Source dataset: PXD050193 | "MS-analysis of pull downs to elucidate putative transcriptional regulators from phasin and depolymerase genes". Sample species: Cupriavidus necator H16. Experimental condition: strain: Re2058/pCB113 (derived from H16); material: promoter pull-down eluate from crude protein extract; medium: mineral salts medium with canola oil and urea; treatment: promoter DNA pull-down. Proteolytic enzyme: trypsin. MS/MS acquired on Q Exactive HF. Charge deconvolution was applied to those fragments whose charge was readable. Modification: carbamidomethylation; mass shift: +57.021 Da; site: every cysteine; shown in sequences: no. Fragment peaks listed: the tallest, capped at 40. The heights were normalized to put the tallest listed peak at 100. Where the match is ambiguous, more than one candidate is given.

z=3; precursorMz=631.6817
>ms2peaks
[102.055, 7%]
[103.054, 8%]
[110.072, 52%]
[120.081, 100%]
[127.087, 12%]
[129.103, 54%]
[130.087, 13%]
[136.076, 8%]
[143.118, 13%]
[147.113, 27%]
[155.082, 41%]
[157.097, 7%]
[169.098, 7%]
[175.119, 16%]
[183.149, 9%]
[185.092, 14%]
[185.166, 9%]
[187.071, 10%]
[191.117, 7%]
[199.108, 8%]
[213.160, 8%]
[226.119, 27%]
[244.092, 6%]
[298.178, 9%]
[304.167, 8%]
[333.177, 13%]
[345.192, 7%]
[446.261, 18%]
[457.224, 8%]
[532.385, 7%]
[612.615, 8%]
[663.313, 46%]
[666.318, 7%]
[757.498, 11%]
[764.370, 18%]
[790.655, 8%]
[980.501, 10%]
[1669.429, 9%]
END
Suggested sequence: KIVVFGLPGAFTPTCSAK (prob. 60%)
Interpreted peaks: immonium F 120.08 | y1-H2O 129.10 | y1-NH3 130.09 | y1 147.11 | int PGA 226.12 | int VFG 304.17 | y6 663.31 | b7 757.50 | y7 764.37